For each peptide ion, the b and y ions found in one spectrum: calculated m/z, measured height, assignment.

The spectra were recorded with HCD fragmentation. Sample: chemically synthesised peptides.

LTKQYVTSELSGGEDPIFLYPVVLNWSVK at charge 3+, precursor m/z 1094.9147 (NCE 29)
147.1128,2% (y(1));215.1390,2% (b(2));246.1812,1% (y(2));333.2133,5% (y(3));343.2340,1% (b(3));471.2926,10% (b(4));519.2925,9% (y(4));521.3082,20% (y(9)++)
525.7769,1% (b(9)++);602.8398,11% (y(10)++);633.3355,11% (y(5));634.3559,13% (b(5));733.4243,12% (b(6));746.4196,13% (y(6));804.8912,6% (b(15)++);834.4720,5% (b(7))
837.9845,2% (y(14)++);845.4880,13% (y(7));853.4176,4% (b(16)++);895.4980,2% (y(15)++);909.9597,4% (b(17)++);921.5040,2% (b(8));944.5564,5% (y(8));983.4938,4% (b(18)++)
1040.0359,2% (b(19)++);1041.6091,100% (y(9));1050.5466,4% (b(9));1121.5675,1% (b(20)++);1163.6306,4% (b(10));1204.6725,32% (y(10));1250.6627,2% (b(11));1307.6842,1% (b(12))
1317.7566,13% (y(11));1364.7056,1% (b(13));1464.8250,11% (y(12));1493.7482,2% (b(14));1577.9091,1% (y(13));1608.7751,6% (b(15));1674.9618,2% (y(14));1705.8279,1% (b(16))
1818.9120,1% (b(17))

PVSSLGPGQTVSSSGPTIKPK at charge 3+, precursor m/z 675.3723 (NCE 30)
147.1128,21% (y(1));197.1284,70% (b(2));244.1656,58% (y(2));284.1605,32% (b(3));342.2262,8% (y(6)++);370.7369,12% (y(7)++);371.1925,18% (b(4));372.2605,40% (y(3))
414.2529,9% (y(8)++);484.2766,18% (b(5));501.2849,27% (y(10)++);541.2980,22% (b(6));550.8192,7% (y(11)++);683.4450,25% (y(6));740.4665,29% (y(7));742.4094,49% (y(15)++)
770.9201,78% (y(16)++);823.4308,32% (b(9));827.4622,51% (y(17)++);870.9781,20% (y(18)++);914.4942,100% (y(19)++);924.4785,25% (b(10));1001.5626,99% (y(10));1100.6310,18% (y(11))
1201.6787,18% (y(12))

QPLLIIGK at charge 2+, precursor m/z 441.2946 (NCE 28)
147.1128,19% (y(1));204.1343,100% (y(2));317.2183,92% (y(3));328.7389,6% (y(6)++);377.2653,9% (y(7)++);430.3024,97% (y(4));543.3865,42% (y(5));656.4705,47% (y(6))
735.4763,8% (b(7));753.5233,4% (y(7))

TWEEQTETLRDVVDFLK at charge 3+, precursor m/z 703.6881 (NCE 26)
147.1128,3% (y(1));260.1969,2% (y(2));288.1343,29% (b(2));407.2653,5% (y(3));417.1768,4% (b(3));522.2922,1% (y(4));546.2195,2% (b(4));603.3481,2% (y(10)++)
621.3607,1% (y(5));667.8694,2% (y(11)++);718.3932,7% (y(12)++);720.4291,1% (y(6));782.4225,11% (y(13)++);835.4560,1% (y(7));846.9438,26% (y(14)++);851.8996,1% (b(14)++)
911.4651,100% (y(15)++);1004.5048,4% (y(16)++)

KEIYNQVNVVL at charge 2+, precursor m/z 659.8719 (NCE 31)
132.1019,10% (y(1));231.1703,45% (y(2));258.1448,5% (b(2));324.6712,6% (b(5)++);371.2289,17% (b(3));388.7005,34% (b(6)++);438.2347,15% (b(7)++);495.2562,21% (b(8)++)
534.2922,13% (b(4));544.7904,44% (b(9)++);648.3351,11% (b(5));776.3937,58% (b(6));875.4622,47% (b(7));989.5051,100% (b(8));1088.5735,84% (b(9));1187.6418,8% (b(10))

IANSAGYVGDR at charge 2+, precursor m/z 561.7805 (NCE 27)
175.1190,7% (y(1));185.1284,40% (b(2));290.1459,1% (y(2));299.1714,16% (b(3));347.1674,18% (y(3));369.1825,2% (y(7)++);386.2034,11% (b(4));412.6985,2% (y(8)++)
446.2358,19% (y(4));457.2405,7% (b(5));469.7200,8% (y(9)++);505.2385,3% (y(10)++);514.2620,1% (b(6));609.2991,14% (y(5));666.3206,100% (y(6));677.3253,1% (b(7))
737.3577,49% (y(7));776.3937,1% (b(8));824.3897,44% (y(8));938.4326,72% (y(9));1009.4697,32% (y(10))

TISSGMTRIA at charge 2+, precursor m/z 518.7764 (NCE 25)
203.1390,1% (y(2));215.1390,37% (b(2));302.1711,8% (b(3));359.2401,1% (y(3));389.2031,1% (b(4));411.7105,3% (y(8)++);417.7105,1% (b(8)++);446.2245,1% (b(5))
460.2878,4% (y(4));468.2526,1% (y(9)++);474.2526,2% (b(9)++);591.3283,3% (y(5));648.3497,14% (y(6));735.3818,19% (y(7));822.4138,100% (y(8));834.4138,1% (b(8))
935.4979,1% (y(9))

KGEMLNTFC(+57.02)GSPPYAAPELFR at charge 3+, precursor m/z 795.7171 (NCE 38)
175.1190,30% (y(1));186.1237,3% (b(2));315.1663,4% (b(3));322.1874,6% (y(2));331.1870,9% (y(5)++);387.6944,4% (b(7)++);435.2714,19% (y(3));446.2068,8% (b(4))
461.2286,2% (b(8)++);532.2822,14% (y(9)++);559.2908,11% (b(5));564.3140,4% (y(4));580.8086,34% (y(10)++);661.3668,74% (y(5));673.3338,10% (b(6));732.4039,39% (y(6))
774.3815,19% (b(7));803.4410,68% (y(7));806.3848,3% (y(14)++);921.4499,12% (b(8));966.5043,48% (y(8));1063.5571,100% (y(9));1138.5020,4% (b(10));1160.6099,34% (y(10))
1225.5341,5% (b(11));1304.6633,6% (y(12))